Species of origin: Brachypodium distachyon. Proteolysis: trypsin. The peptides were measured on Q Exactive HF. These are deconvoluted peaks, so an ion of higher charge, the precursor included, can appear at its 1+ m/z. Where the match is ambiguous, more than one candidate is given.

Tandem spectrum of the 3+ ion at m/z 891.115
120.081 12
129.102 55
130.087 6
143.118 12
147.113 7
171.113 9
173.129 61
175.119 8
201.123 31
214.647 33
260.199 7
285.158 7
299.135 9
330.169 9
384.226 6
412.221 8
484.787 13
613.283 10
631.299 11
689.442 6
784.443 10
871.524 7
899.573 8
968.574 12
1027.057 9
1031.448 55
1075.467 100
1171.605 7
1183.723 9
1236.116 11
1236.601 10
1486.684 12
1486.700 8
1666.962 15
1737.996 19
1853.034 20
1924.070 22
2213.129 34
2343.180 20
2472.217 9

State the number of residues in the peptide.
24 residues.

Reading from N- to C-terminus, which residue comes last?
That is lysine (K).

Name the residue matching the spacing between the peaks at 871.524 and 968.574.
Between the peaks lies a gap of 97.050, matching proline (P), for which the residue mass is 97.053.

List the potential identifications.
{"SIEEC(cam)EADAVAGRFPAPPQFVRPK": "99%"}

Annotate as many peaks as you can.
{"120.08": "immonium F", "129.10": "y(1)-18", "130.09": "y(1)-17", "143.12": "internal AV-28", "147.11": "y(1)", "171.11": "internal AV", "173.13": "a(2)", "201.12": "b(2)", "330.17": "b(3)", "484.79": "y(8)(2+)", "784.44": "y(14)(2+)", "871.52": "y(7)", "968.57": "y(8)", "1027.06": "y(19)(2+)", "1171.61": "y(21)(2+)", "1236.12": "y(22)(2+)", "1666.96": "y(15)", "1738.00": "y(16)", "1853.03": "y(17)", "1924.07": "y(18)", "2213.13": "y(20)"}

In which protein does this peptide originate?
Delta-aminolevulinic acid dehydratase (LOC100843029, I1GKA8), residues 63 to 86.

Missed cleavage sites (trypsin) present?
Count: 1. Location: after R13.

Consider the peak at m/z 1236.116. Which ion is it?
You are looking at y(22)(2+) at m/z 1236.116, which corresponds to the last 22 residues (EECEADAVAGRFPAPPQFVRPK), charge 2+.